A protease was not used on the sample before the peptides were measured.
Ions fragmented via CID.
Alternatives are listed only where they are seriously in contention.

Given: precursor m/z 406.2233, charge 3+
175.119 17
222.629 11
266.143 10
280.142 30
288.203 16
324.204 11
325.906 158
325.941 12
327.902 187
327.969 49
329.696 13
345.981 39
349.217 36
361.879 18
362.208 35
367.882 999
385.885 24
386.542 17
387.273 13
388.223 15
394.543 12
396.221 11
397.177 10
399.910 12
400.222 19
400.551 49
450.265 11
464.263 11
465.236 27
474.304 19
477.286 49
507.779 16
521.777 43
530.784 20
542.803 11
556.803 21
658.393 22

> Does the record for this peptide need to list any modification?
No, none to report.

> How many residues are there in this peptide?
The peptide has 10 residues.

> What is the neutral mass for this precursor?
1215.648 Da, where the mass equals 3 times (m/z − 1.00728).

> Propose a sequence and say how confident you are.
DMRRPSSVLR
Certainty: 99%
Next best: none in contention

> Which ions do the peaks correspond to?
y1 at 175.119, b4²⁺ at 280.142, y2 at 288.203, y8³⁺ at 324.204, y6²⁺ at 329.696, y9³⁺ at 367.882, y3 at 387.273, precursor-H2O³⁺ at 400.222, precursor-NH3³⁺ at 400.551, b8²⁺ at 465.236, y4 at 474.304, y8-NH3²⁺ at 477.286, b9²⁺ at 521.777, y9-NH3²⁺ at 542.803, y6 at 658.393